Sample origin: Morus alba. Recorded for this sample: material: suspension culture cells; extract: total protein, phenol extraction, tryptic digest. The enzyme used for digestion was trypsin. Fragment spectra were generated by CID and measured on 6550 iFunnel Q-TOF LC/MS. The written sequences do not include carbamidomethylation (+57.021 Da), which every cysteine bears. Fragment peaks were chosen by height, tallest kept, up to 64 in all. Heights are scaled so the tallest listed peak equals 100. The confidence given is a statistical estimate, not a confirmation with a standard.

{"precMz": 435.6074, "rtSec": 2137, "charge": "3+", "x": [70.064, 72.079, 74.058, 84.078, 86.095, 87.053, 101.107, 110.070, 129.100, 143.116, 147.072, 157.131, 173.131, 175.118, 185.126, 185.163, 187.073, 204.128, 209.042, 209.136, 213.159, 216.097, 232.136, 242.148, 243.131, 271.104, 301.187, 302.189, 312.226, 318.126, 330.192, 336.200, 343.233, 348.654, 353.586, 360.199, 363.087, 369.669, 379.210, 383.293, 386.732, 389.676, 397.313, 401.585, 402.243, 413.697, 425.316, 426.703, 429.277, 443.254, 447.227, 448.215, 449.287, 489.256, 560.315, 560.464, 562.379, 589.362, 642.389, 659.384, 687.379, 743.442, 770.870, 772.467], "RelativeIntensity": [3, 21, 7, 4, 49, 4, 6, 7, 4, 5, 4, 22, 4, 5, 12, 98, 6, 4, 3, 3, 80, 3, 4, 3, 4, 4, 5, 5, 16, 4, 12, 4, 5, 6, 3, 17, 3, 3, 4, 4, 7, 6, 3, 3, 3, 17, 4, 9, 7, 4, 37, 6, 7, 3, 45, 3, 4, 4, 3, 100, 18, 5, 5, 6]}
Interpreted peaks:
P immonium	70.064
V immonium	72.079
L/I immonium	86.095
K immonium	101.107
H immonium	110.070
a2	209.136
y3	301.187
b3	336.200
y4	429.277
b4	449.287
b5	562.379
y6	642.389
y7	743.442
Match: HVVLITNVKPGK [probable]
Calculated monoisotopic mass: 1303.7976 Da
Explained intensity: 16%
Backbone bonds with an ion: 6 of 11
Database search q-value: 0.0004
Protein: Putative methionine--tRNA ligase (L484_011249, W9RLU8)
Location: 274-285
Precursor neutral mass: 1303.800 Da
Residues whose order the peaks leave open: H1-V3, N7-V8, P10-K12